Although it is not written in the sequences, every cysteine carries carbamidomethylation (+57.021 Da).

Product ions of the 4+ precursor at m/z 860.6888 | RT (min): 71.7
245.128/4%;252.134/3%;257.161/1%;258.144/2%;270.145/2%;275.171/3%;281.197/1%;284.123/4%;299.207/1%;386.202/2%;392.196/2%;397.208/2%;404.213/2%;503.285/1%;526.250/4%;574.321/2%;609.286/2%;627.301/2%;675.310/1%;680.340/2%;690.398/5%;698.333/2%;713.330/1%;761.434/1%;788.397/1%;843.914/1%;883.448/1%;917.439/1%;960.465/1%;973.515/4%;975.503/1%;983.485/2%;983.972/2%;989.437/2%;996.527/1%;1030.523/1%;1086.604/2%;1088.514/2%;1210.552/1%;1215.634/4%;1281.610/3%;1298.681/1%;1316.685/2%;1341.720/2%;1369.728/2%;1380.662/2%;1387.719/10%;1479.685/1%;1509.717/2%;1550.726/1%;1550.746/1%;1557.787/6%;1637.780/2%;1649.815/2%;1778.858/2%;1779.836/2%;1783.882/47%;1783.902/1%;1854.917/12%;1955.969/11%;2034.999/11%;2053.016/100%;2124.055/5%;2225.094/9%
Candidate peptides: {"GKLPFFPADLETAPTAPEGAALREGAEEAVEQK": "99%"}
Mods: none | Mass error: -1.3 ppm | Cleavages seen: 17 of 32 | Observed mass: 3438.726 Da | Order not shown by the fragments: G1-L3, P4-F6, P7-D9, G19-E24, G25-E28, Q32-K33
Identified fragments: 245.128 int. PF | 252.134 int. TAP-H2O | 257.161 y2-H2O | 258.144 y2-NH3 | 270.145 int. TAP | 275.171 y2 | 281.197 b3-H2O | 284.123 int. PAD | 299.207 b3 | 386.202 y3-H2O | 392.196 int. PFF | 397.208 int. PADL | 404.213 y3 | 503.285 y4 | 526.250 int. PADLE | 574.321 y5 | 627.301 int. PADLET | 675.310 int. PFFPAD | 690.398 b6 | 843.914 y16(2+) | 883.448 y17-H2O(2+) | 960.465 y9 | 973.515 b9 | 1086.604 b10 | 1215.634 b11 | 1298.681 b12-H2O | 1316.685 b12 | 1369.728 b13-H2O | 1387.719 b13 | 1557.787 y15 | 1783.882 y17 | 1854.917 y18 | 1955.969 y19 | 2034.999 y20-H2O | 2053.016 y20 | 2124.055 y21 | 2225.094 y22

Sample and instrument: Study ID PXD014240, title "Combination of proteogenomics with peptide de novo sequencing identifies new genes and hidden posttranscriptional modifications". Species of origin: Sordaria macrospora. Recorded for this sample: strain: R19027 (wild type); genotype: wild type; genome: PRJNA391581; material: mycelium; time: 7 days; medium: BMM liquid medium; method: trypsin digestion, pH 8. Peptides were produced with trypsin as the protease.